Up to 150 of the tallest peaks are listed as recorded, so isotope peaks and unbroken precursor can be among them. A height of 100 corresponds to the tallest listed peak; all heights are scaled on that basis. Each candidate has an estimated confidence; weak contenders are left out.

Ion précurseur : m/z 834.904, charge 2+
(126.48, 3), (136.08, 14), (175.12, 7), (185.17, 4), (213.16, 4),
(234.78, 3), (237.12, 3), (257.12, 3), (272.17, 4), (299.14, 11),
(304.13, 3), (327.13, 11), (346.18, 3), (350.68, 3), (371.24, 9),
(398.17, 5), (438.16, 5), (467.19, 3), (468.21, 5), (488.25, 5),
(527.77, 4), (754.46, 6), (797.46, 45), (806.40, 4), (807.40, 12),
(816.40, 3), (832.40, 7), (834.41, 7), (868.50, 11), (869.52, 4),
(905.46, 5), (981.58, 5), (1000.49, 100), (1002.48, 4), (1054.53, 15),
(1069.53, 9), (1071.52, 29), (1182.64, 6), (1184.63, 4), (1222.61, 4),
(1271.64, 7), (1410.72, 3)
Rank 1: YYASLAPAPGNEYPR
Estimated probability: 99%
Modifications: none
Chemical formula: C77H109N19O23
Calculated mass: 1667.7944 Da
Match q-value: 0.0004
Measured neutral mass: 1667.793 Da
Stretches of unproven order: S4-L5, P7-A8, P9-P14
Fragment annotation:
* 136.08 = Imm-Y
* 175.12 = y1
* 299.14 = a2
* 327.13 = b2
* 398.17 = b3
* 467.19 = b4-H2O
* 832.40 = y7
* 1000.49 = y9
* 1071.52 = y10
* 1271.64 = y12

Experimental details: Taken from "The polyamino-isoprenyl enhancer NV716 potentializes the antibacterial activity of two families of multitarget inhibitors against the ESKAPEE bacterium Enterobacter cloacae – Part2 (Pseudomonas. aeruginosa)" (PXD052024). The analysed material came from Pseudomonas aeruginosa BWHPSA046. Sample details: strain: PAO1; material: total cell lysate; extract: streptavidin enrichment of desthiobiotin-clicked proteins. The proteins had been digested by trypsin. Run on Q Exactive Plus. Fragment peaks have been charge-reduced to 1+ wherever their charge could be determined.